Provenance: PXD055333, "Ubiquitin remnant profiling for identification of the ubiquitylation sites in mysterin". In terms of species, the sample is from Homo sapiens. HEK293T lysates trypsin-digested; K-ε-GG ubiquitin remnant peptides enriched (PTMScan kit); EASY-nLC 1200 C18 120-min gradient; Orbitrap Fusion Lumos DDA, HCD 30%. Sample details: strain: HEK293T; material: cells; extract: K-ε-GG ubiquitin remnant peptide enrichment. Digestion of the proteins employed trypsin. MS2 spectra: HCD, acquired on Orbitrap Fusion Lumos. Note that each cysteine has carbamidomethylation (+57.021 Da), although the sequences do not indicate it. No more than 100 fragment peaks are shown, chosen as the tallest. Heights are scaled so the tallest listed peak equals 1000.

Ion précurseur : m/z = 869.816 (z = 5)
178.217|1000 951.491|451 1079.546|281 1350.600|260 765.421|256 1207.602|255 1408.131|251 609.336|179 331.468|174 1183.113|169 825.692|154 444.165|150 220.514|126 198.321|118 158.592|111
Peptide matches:
#1 GTHSK[GG]LETMQTAESESAMESHSLLNPNLQQGEGVLSSFR, 60%
Peak labels:
951.491 → y9
1079.546 → y10
1350.600 → b24(2+)
765.421 → y7
1207.602 → y11
609.336 → y5